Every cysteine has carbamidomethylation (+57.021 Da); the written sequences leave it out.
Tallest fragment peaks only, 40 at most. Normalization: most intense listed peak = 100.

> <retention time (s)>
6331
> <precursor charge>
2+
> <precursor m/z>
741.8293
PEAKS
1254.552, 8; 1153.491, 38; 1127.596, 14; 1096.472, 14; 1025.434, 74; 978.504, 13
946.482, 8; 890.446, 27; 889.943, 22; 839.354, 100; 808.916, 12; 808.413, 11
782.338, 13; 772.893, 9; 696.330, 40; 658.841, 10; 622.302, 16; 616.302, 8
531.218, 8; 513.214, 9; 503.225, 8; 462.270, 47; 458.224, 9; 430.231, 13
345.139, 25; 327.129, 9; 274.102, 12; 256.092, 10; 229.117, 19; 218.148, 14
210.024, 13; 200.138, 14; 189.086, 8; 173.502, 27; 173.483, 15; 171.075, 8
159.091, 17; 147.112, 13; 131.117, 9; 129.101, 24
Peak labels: 147.112 is y1 | 218.148 is y2 | 462.270 is y4 | 622.302 is y5 | 782.338 is y6 | 839.354 is y7 | 1025.434 is y8 | 513.214 is y8²⁺ | 1096.472 is y9 | 1153.491 is y10 | 1254.552 is y11 | 229.117 is b2 | 458.224 is b5 | 129.101 is y1-H2O | 200.138 is y2-H2O | 430.231 is a5 | 256.092 is internal N[Deamidated]TG-H2O | 274.102 is internal N[Deamidated]TG | 345.139 is internal N[Deamidated]TGA | 159.091 is imm W
Top hit: LN[Deamidated]TGAWGCCPFAK, 98%
PTMs: deamidation on N2 | Elemental formula: C65H95N17O19S2 | Theoretical neutral mass: 1481.6432 Da | Precursor error: +0.6 ppm | Bond coverage: 10 of 12 | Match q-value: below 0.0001 | Protein match: Progranulin (Grn, P28798) | Position in protein: 297-309 | Residues whose order the peaks leave open: L1-N2, P10-F11

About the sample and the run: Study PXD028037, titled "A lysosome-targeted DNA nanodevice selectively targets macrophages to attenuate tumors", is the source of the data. The sample under study is from Mus musculus. Enzyme used for proteolysis: trypsin. Tandem mass spectra were obtained on Orbitrap Fusion Lumos by means of HCD fragmentation.